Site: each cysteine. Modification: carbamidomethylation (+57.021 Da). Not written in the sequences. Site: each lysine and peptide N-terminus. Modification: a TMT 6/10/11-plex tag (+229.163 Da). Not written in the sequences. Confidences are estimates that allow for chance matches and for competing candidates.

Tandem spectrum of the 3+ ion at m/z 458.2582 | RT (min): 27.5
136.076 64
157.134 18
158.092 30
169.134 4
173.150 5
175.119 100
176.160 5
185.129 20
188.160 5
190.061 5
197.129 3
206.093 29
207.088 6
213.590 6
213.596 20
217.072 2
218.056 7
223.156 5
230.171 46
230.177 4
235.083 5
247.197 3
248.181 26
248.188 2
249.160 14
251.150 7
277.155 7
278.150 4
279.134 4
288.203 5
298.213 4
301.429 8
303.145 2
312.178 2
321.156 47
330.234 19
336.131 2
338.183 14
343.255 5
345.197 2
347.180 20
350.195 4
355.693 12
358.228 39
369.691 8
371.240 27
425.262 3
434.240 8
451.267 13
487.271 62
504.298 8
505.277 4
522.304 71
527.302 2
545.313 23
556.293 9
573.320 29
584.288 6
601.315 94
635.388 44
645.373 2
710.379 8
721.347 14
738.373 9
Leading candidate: QENHLALYR
Confidence: 99%
Monoisotopic mass: 1371.7462 Da
Mass error: +4.8 ppm
Bonds covered: 8 of 8
From protein: Transmembrane protein 94 (Tmem94, Q7TSH8)
Protein positions: 653-661
Precursor neutral mass: 1371.753 Da
Residues the ladder does not order: none
Peak assignments:
136.076 → Imm-Y
157.134 → internal-LA-CO
158.092 → y1-NH3
175.119 → y1
185.129 → internal-LA
223.156 → internal-HL-CO
230.171 → intact tag
249.160 → internal-LY-CO
251.150 → internal-HL
277.155 → internal-LY
298.213 → internal-LAL
321.156 → y2-NH3
330.234 → a1
338.183 → y2
358.228 → b1
369.691 → b4^2+
434.240 → y3-NH3
451.267 → y3
487.271 → b2
505.277 → y4-NH3
522.304 → y4
573.320 → a3
584.288 → b3-NH3
601.315 → b3
635.388 → y5
710.379 → a4
721.347 → b4-NH3
738.373 → b4

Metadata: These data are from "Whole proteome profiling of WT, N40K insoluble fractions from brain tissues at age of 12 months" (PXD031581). Sample source (organism): Mus musculus. The protein sample was treated with trypsin for digestion. Precursors were fragmented using HCD; instrument: Q Exactive HF.